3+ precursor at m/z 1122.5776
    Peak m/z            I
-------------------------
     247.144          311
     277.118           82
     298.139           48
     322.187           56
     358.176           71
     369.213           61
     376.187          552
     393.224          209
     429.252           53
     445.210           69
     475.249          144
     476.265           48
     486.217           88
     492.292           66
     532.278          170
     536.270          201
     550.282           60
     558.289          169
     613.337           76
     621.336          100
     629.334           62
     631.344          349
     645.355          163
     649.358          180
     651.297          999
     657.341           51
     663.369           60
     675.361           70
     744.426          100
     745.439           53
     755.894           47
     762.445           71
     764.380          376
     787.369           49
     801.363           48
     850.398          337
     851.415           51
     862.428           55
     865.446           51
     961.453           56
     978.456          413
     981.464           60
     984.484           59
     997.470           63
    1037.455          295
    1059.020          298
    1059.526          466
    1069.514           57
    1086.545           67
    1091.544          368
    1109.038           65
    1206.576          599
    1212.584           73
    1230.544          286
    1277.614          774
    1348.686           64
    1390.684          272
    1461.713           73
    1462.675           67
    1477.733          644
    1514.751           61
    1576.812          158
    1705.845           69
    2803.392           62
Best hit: TQ(+0.98)GTKIASDGLKGRVFEVSLADLQNDEVAFR, favoured, 75%; else TQGTKIASDGLKGRVFEVSLADLQNDEVAFR isolated at M+1, outside chance, 15%
Protein: Small ribosomal subunit protein eS1 (RPS3A, P61247); Protein positions: 52-82; Taxon: Homo sapiens
Peak assignments for the leading candidate:
| m/z | ion |
|---|---|
| 322.187 | y2 |
| 358.176 | internal VFE-H2O |
| 376.187 | internal VFE |
| 393.224 | y3 |
| 492.292 | y4 |
| 621.336 | y5 |
| 850.398 | y7 |
| 961.453 | y8-NH3 |
| 978.456 | y8 |
| 1091.544 | y9 |
| 1206.576 | y10 |
| 1277.614 | y11 |
| 1390.684 | y12 |
| 1477.733 | y13 |
| 1576.812 | y14 |
| 1705.845 | y15 |

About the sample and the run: The sample derives from Homo sapiens. Precursor fragmentation: HCD.